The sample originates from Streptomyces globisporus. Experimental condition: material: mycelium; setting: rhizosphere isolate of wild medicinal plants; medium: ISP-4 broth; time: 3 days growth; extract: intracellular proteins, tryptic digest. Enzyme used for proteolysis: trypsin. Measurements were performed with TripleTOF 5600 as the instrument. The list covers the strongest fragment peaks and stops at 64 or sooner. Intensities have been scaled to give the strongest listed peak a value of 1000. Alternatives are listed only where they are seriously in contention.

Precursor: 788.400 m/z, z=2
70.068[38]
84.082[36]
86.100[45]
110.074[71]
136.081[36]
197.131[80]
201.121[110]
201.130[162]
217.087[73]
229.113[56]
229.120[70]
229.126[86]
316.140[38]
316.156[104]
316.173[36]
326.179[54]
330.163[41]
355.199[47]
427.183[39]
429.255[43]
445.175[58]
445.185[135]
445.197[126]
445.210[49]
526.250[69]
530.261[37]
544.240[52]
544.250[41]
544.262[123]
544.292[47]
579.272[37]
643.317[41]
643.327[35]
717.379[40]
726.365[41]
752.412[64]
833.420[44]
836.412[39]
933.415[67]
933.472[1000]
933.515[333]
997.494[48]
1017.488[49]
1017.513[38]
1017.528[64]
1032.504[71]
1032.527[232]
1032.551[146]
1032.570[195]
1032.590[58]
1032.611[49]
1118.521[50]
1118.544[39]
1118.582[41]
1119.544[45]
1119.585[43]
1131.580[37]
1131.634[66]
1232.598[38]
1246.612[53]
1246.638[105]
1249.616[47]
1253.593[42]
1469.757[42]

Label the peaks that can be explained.
70.068 imm. P, 201.121 a2, 229.120 b2, 330.163 b3, 427.183 b4-H2O, 445.197 b4, 526.250 b5-H2O, 544.262 b5, 579.272 y5, 643.327 b6, 717.379 y6-H2O, 836.412 y7, 933.472 y8, 1032.551 y9, 1131.634 y10, 1246.638 y11

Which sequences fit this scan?
DLTDVVPTRPATQY (99%)

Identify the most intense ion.
The peak at m/z 933.472 is y8: the last 8 residues (PTRPATQY), charge 1+.

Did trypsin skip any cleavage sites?
None present.

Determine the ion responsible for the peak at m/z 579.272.
The signal at m/z 579.272 is annotated y5: the last 5 residues (PATQY), charge 1+.